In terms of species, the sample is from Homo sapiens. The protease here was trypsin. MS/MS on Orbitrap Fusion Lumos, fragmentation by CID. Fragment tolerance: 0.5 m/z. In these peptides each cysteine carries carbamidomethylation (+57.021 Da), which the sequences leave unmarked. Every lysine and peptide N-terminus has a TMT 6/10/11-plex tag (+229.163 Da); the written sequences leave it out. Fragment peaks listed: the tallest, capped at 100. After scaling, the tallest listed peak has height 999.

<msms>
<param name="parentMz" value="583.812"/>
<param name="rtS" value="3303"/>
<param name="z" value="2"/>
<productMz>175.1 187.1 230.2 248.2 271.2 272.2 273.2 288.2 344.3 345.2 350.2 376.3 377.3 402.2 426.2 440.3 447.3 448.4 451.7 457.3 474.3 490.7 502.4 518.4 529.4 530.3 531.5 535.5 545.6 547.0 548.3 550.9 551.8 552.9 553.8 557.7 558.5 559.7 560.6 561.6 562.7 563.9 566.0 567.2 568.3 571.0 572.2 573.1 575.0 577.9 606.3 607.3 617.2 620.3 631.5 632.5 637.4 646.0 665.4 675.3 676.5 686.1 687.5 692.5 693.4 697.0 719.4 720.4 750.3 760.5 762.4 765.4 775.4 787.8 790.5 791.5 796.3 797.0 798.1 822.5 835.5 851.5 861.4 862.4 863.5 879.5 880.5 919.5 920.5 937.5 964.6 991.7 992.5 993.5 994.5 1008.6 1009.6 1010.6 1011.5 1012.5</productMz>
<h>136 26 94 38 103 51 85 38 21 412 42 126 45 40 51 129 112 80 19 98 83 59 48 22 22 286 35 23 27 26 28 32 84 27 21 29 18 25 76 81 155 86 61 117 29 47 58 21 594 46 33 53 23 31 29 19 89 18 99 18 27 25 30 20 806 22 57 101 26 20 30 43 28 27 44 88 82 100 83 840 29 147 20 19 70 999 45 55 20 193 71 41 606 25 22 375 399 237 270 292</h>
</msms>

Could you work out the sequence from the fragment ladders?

The precursor, m/z 583.812 with charge state 2+, has neutral mass 1165.609 Da.

The y-ion series, read from the C-terminus, with a start of 19.018 (water plus a proton):
y1 175.1: +156.1 = R
y2 288.2: +113.1 = L/I
y3 474.3: +186.1 = W
y4 637.4: +163.1 = Y
y5 765.4: +128.0 = Q
y6 822.5: +57.1 = G
Gap between the last y ion and the whole peptide (MH+): 344.1 = D with the terminal +229.16

From a start of one proton (1.007), the b ions read from the N-terminal end:
b1 345.2: +344.2 = D with the terminal +229.16
b2 402.2: +57.0 = G
b3 530.3: +128.1 = Q
b4 693.4: +163.1 = Y
b5 879.5: +186.1 = W
b6 992.5: +113.0 = L/I
Last b ion to whole peptide (MH+, less water): 156.1 = R

The spectrum matches DGQYWIR, whose calculated mass is 1165.608 Da. The mass differences alone cannot distinguish L from I.

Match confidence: almost certain
Peak assignments:
* 879.5 = b5
* 822.5 = y6
* 693.4 = b4
* 992.5 = b6
* 575.0 = prec-H2O++
* 345.2 = b1
* 530.3 = b3
* 851.5 = a5
* 175.1 = y1
* 271.2 = y2-NH3
* 665.4 = a4
* 457.3 = y3-NH3
* 637.4 = y4
* 474.3 = y3
* 964.6 = a6
* 502.4 = a3
* 880.5 = b5 iso1
* 765.4 = y5
* 402.2 = b2
* 288.2 = y2
* 531.5 = b3 iso1
* 620.3 = y4-NH3
* 993.5 = b6 iso1
* 861.4 = b5-H2O
* 675.3 = b4-H2O